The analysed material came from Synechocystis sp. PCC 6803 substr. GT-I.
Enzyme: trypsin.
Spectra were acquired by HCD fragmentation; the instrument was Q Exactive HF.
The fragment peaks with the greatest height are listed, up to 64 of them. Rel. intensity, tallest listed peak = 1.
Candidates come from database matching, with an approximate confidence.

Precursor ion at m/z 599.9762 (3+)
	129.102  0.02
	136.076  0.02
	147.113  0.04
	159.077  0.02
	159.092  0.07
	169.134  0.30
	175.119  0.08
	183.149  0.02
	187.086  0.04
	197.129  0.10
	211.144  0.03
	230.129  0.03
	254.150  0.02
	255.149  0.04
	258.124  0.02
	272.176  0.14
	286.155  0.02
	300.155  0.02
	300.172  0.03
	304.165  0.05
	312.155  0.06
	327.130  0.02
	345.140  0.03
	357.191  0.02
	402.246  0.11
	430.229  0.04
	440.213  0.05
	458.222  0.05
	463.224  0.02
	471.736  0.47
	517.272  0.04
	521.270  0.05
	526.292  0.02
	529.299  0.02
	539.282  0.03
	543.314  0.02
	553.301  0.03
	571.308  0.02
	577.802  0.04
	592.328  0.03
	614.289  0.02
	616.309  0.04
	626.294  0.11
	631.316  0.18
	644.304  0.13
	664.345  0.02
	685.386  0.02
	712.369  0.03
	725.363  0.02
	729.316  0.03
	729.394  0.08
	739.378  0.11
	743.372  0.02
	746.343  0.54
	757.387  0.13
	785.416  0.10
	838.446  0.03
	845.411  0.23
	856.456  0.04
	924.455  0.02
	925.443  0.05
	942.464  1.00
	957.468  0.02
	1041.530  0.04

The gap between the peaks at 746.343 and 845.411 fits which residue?
Here the gap is 99.068, a match for valine (V) with its residue mass of 99.068.

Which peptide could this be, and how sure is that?
WIGTEGIVPVDNDNLR - high

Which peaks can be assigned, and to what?
942.464 -> y8 | 746.343 -> y6 | 471.736 -> y8²⁺ | 169.134 -> int VP-CO | 845.411 -> y7 | 631.316 -> y5 | 272.176 -> a2 | 644.304 -> b6 | 757.387 -> b7 | 402.246 -> y3 | 739.378 -> b7-H2O | 626.294 -> b6-H2O | 197.129 -> int VP | 729.394 -> a7 | 175.119 -> y1 | 159.092 -> immonium W | 312.155 -> int PVD | 925.443 -> y8-NH3 | 521.270 -> y9²⁺ | 856.456 -> b8 | 1041.530 -> y9 | 517.272 -> y4 | 616.309 -> a6 | 729.316 -> y6-NH3 | 300.172 -> b2 | 838.446 -> b8-H2O | 345.140 -> int GTEG | 712.369 -> y13-H2O²⁺ | 463.224 -> y8-NH3²⁺ | 924.455 -> y8-H2O | 357.191 -> b3 | 300.155 -> int EGI | 614.289 -> y5-NH3 | 159.077 -> int GT